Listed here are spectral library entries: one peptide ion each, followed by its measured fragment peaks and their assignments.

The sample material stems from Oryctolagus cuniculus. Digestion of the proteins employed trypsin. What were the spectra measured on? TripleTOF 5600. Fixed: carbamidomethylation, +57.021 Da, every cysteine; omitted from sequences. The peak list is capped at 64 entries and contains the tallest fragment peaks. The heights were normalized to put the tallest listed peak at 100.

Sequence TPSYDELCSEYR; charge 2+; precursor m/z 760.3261
<peaks>
110.073 [8%]
120.082 [4%]
129.103 [10%]
136.077 [20%] immonium Y
157.097 [7%]
158.092 [5%] y1-NH3
167.083 [4%]
171.115 [14%] a2
175.121 [8%] y1
185.095 [8%]
199.108 [16%] b2
217.084 [8%] internal SE
223.109 [22%] internal SY-CO
224.105 [5%]
233.095 [4%]
245.077 [13%] internal DE
251.103 [8%] internal SY
268.130 [14%] b3-H2O
279.099 [8%] internal YD
283.181 [6%]
286.142 [12%] b3
294.190 [5%]
321.157 [10%] y2-NH3
330.149 [5%]
338.183 [29%] y2
358.163 [7%] internal DEL
359.100 [7%] internal CSE-H2O
363.144 [7%]
366.130 [11%] internal SYD
377.113 [7%] internal CSE
408.142 [7%] internal YDE
421.210 [5%] a4
432.188 [4%]
449.210 [4%] b4
463.183 [16%] internal PSYD
466.185 [4%]
467.180 [4%]
467.232 [6%] y3
484.200 [3%]
495.171 [7%] internal SYDE
496.188 [3%]
512.193 [4%]
546.220 [4%] b5-H2O
554.261 [17%] y4
564.231 [5%] b5
576.350 [6%]
592.229 [6%] internal PSYDE
647.377 [4%]
697.267 [7%] y5-NH3
709.797 [11%] y11 2+
714.288 [47%] y5
801.414 [4%]
827.375 [50%] y6
828.359 [6%]
865.396 [4%]
938.411 [9%] y7-H2O
956.414 [65%] y7
1053.428 [7%] b9
1071.443 [83%] y8
1234.502 [59%] y9
1303.522 [12%] y10-H2O
1321.538 [100%] y10
1331.519 [7%]
1418.593 [5%] y11
</peaks>
Certainty: 90%

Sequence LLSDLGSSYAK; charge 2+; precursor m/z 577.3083
<peaks>
129.101 [4%] y1-H2O
130.088 [3%] y1-NH3
136.077 [6%] immonium Y
147.112 [4%] y1
157.063 [2%]
199.181 [50%] a2
201.125 [7%] y2-NH3
203.067 [4%] internal SD
214.082 [3%]
218.150 [12%] y2
223.109 [6%] internal SY-CO
227.176 [14%] b2
229.120 [3%] internal DL
235.111 [2%]
240.136 [2%]
251.102 [5%] internal SY
286.143 [2%]
298.139 [5%] y6-NH3 2+
309.154 [2%]
316.150 [9%] internal LSD
320.125 [3%]
322.141 [3%] internal SYA
327.164 [4%]
345.177 [2%] internal LGSS
349.150 [3%]
355.163 [3%]
367.161 [2%]
373.172 [6%] internal SDLG
377.145 [3%]
381.214 [15%] y3
395.157 [3%] internal GSSY
403.175 [2%]
409.173 [2%] internal SSYA
411.220 [2%] b4-H2O
424.181 [3%]
429.238 [3%] b4
434.188 [3%]
442.191 [4%]
448.183 [2%]
460.205 [4%]
462.232 [2%]
466.192 [3%]
468.246 [12%] y4
480.247 [2%]
491.218 [2%]
511.217 [6%]
529.223 [5%]
547.237 [3%]
555.276 [10%] y5
594.289 [2%] y6-H2O
605.260 [2%]
612.296 [38%] y6
664.300 [2%]
674.281 [2%]
692.290 [4%]
710.299 [2%]
725.379 [30%] y7
781.332 [2%]
840.411 [17%] y8
909.433 [6%] y9-H2O
927.439 [100%] y9
937.435 [4%]
1022.522 [2%] y10-H2O
1040.523 [16%] y10
</peaks>
Certainty: 99%

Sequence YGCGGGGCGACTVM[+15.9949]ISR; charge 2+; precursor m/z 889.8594
<peaks>
110.069 [8%]
129.102 [10%]
133.042 [32%] immonium C(cam)
136.077 [46%] immonium Y
175.120 [13%] y1
190.066 [7%]
193.098 [10%] a2
199.108 [9%]
218.059 [20%]
221.090 [13%] b2
227.105 [22%]
238.118 [11%]
240.132 [8%]
241.092 [8%]
244.084 [9%]
245.124 [13%] y2-NH3
246.120 [16%]
253.091 [12%]
262.151 [39%] y2
275.081 [22%] internal GCG
287.082 [8%]
289.096 [11%] internal CGA
315.074 [8%]
347.135 [9%]
352.163 [8%]
353.125 [8%] a3
355.187 [11%]
373.214 [10%]
375.235 [22%] y3
381.124 [16%] b3
389.126 [14%]
412.183 [9%]
426.234 [7%]
444.192 [10%]
458.271 [42%] y4-CH4SO
463.169 [10%]
467.173 [8%]
471.205 [7%]
510.237 [9%]
522.269 [32%] y4
557.341 [21%] y5-CH4SO
621.339 [23%] y5
626.237 [8%]
658.385 [37%] y6-CH4SO
722.389 [21%] y6
770.370 [7%]
818.418 [63%] y7-CH4SO
864.422 [12%]
882.418 [38%] y7
946.476 [95%] y9-CH4SO
953.456 [13%] y8
977.502 [8%]
1010.479 [36%] y9
1106.504 [45%] y10-CH4SO
1163.529 [53%] y11-CH4SO
1170.509 [17%] y10
1220.546 [51%] y12-CH4SO
1227.529 [26%] y11
1277.565 [49%] y13-CH4SO
1284.547 [16%] y12
1334.598 [100%] y14-CH4SO
1335.573 [11%]
1341.552 [20%]
1398.589 [26%] y14
</peaks>
Certainty: 99%

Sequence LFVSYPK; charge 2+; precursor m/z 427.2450
<peaks>
101.108 [1%] immonium K
103.055 [1%]
120.081 [43%] immonium F
129.103 [9%] y1-H2O
130.088 [4%] y1-NH3
136.077 [16%] immonium Y
147.114 [12%] y1
187.109 [2%] internal VS
209.130 [3%]
219.151 [17%] internal FV-CO
223.109 [6%] internal SY-CO
226.156 [21%] y2-H2O
227.140 [2%] y2-NH3
233.165 [48%] a2
244.166 [100%] y2
247.146 [13%] internal FV
251.104 [1%] internal SY
261.160 [15%] b2
316.167 [13%] internal FVS-H2O
332.162 [4%]
334.177 [10%] internal FVS
389.219 [2%] y3-H2O
407.230 [22%] y3
451.234 [2%]
469.245 [2%]
476.250 [1%] y4-H2O
479.230 [2%]
494.262 [28%] y4
575.320 [3%] y5-H2O
593.330 [43%] y5
740.397 [31%] y6
</peaks>
Certainty: 99%